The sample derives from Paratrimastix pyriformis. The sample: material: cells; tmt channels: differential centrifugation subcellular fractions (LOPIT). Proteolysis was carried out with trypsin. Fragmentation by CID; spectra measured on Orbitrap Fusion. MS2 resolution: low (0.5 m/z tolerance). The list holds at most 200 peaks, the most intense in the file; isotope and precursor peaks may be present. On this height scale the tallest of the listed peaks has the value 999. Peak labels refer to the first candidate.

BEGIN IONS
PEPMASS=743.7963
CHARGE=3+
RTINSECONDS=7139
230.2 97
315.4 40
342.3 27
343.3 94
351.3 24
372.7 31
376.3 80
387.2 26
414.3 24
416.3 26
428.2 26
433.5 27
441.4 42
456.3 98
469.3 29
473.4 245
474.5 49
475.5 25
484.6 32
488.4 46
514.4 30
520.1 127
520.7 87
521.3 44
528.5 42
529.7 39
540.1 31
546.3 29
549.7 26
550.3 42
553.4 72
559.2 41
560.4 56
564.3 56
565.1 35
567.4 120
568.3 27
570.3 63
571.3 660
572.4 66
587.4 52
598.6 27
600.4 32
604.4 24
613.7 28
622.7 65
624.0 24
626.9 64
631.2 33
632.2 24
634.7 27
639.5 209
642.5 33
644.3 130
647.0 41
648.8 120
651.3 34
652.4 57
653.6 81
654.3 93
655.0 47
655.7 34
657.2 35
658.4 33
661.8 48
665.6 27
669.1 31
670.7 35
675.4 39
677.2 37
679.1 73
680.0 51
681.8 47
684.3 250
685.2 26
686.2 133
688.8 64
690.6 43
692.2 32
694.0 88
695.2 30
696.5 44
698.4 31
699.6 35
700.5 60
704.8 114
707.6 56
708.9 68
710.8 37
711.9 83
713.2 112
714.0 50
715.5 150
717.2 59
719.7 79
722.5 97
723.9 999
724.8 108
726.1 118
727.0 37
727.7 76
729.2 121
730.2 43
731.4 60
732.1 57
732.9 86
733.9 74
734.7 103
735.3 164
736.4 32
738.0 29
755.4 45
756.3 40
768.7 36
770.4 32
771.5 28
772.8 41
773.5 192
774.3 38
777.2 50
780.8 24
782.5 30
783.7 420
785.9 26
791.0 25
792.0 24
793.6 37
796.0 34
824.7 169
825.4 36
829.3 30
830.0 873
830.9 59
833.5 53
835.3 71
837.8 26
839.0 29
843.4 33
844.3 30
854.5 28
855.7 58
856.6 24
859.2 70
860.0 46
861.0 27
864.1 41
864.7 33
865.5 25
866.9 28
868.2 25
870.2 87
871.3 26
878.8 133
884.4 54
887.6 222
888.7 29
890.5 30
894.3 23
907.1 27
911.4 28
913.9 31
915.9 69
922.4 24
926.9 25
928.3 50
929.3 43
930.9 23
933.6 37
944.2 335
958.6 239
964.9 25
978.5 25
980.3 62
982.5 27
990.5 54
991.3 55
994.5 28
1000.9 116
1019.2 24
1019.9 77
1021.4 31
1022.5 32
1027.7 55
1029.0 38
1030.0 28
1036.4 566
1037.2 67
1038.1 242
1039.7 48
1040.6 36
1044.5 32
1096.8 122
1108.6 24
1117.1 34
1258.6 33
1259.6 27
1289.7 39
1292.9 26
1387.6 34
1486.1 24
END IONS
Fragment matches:
m/z 376.3: y1 +K[+229.1629]
m/z 473.4: y2 +P
m/z 560.4: y3 +S
m/z 1096.8: y9
m/z 723.9: y12(2+) +PPR
m/z 773.5: y13(2+) +V
m/z 830.0: y14(2+) +L
m/z 887.6: y15(2+) +D
m/z 944.2: y16(2+) +L
m/z 343.3: b1 +[+229.1629]-L
m/z 571.3: b3 +LD
m/z 684.3: b4 +L
m/z 783.7: b5 +V
m/z 567.4: b8(2+) +PPR
m/z 644.3: b10(2+) +PG
m/z 694.0: b11(2+) +V
m/z 1486.1: b12 +V
m/z 734.7: b12-18(2+)
m/z 870.2: b15-18(2+)
m/z 456.3: b2 or y2-17
m/z 878.8: y15-18(2+) or b15(2+)
m/z 474.5: y2 13C
m/z 572.4: b3 13C
m/z 685.2: b4 13C
Ranked matches:
- [+229.1629]-LLDLVPPRPGVVPSSPK[+229.1629], probability 0.99
Mods: a TMT 6/10/11-plex tag on the N-terminus and a TMT 6/10/11-plex tag on K17; Formula: C98[13C]8H179N23[15N]2O26; From protein: 3-beta hydroxysteroid dehydrogenase (PAPYR_2135, A0ABQ8UQW1); Location: 34-50; Measured neutral mass: 2228.367 Da; Order not shown by the fragments: P6-R8, P9-G10, P13-S14